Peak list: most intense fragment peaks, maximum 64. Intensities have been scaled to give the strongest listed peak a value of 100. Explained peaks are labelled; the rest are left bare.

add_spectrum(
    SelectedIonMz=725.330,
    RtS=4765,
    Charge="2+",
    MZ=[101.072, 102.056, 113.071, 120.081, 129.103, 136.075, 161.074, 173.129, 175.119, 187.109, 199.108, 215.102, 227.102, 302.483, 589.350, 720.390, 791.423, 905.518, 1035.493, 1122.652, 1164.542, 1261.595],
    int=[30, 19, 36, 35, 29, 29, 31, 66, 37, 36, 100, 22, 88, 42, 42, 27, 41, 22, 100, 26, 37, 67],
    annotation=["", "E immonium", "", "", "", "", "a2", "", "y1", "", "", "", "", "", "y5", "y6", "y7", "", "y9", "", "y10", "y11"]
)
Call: GMPEDEAMAMIVR [0.99]
Modifications: none
Formula: C59H100N16O20S3
Calculated monoisotopic mass: 1448.6462 Da
Backbone bonds with an ion: 7 of 12
Measured neutral mass: 1448.645 Da
Stretches of unproven order: G1-M2, D5-E6, A9-V12

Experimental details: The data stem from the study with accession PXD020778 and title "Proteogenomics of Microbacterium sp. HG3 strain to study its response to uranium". The sample derives from Microbacterium sp. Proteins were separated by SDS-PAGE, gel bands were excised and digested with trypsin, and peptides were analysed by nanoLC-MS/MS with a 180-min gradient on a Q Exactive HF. Sample details: strain: HG3. Digested with trypsin. Measurements were performed with Q Exactive HF as the instrument.